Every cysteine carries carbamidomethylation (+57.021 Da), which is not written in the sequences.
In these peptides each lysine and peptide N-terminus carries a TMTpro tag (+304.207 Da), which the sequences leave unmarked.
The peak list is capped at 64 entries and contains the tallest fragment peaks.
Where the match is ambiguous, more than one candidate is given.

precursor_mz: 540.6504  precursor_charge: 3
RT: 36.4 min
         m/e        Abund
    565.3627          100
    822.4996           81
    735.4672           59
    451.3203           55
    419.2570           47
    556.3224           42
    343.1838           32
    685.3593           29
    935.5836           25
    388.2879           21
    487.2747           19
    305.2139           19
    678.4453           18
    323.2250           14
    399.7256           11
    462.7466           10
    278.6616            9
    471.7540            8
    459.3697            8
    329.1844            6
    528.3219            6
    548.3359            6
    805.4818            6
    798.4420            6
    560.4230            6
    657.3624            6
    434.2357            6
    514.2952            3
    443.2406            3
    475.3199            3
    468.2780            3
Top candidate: NHELSGLNK
Probability correct: 0.99
Mods: only the fixed ones | Molecular formula: C58[13C]14H120N16[15N]4O21 | Monoisotopic mass: 1618.9288 Da | Mass error: +0.4 ppm | Intensity explained: 80% | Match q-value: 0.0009 | From protein: Zinc finger CCCH-type antiviral protein 1 (ZC3HAV1, Q7Z2W4) | Protein positions: 123-131 | Neutral mass: 1618.929 Da | Order not shown by the fragments: none
Fragment annotation: 278.6616 b2(2+), 305.2139 whole tag, 343.1838 b3(2+), 399.7256 b4(2+), 419.2570 b1, 434.2357 b5-H2O(2+), 443.2406 b5(2+), 451.3203 y1, 462.7466 b6-H2O(2+), 471.7540 b6(2+), 528.3219 a2, 548.3359 y2-NH3, 565.3627 y2, 657.3624 a3, 678.4453 y3, 685.3593 b3, 735.4672 y4, 798.4420 b4, 822.4996 y5, 935.5836 y6

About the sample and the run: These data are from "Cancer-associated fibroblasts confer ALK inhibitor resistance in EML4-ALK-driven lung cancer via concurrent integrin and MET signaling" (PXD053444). Biological source: Homo sapiens. Sample details: run type: fraction series; extract: whole proteome (no phospho-enrichment); tmt channels: vehicle (DMSO) or ALK inhibitor (AL1), monoculture or coculture with fibroblasts, 4 replicates each; fraction: 15. The peptides come from proteins digested with trypsin. Measurements were performed with Q Exactive as the instrument.